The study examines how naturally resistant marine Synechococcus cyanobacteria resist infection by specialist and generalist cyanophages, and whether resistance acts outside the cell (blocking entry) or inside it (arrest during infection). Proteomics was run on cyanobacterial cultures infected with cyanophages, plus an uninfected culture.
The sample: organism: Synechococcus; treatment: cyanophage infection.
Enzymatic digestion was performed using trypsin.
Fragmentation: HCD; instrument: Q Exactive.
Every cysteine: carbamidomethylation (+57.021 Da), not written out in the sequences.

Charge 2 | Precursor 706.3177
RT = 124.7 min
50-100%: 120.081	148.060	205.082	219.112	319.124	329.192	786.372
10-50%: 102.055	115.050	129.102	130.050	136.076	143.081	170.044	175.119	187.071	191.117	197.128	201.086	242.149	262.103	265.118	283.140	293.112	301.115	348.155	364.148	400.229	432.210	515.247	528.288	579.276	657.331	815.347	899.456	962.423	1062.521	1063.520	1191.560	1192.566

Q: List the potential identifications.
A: AAVSADSSGSFIGGGE (confident, 99%)

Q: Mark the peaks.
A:
102.055	immonium E
115.050	internal GG
120.081	immonium F
130.050	y1-H2O
143.081	b2
148.060	y1
187.071	y2-H2O
205.082	y2
242.149	b3
262.103	y3
301.115	y4-H2O
319.124	y4
432.210	y5
515.247	b6
579.276	y6
815.347	b10-H2O
962.423	b11-H2O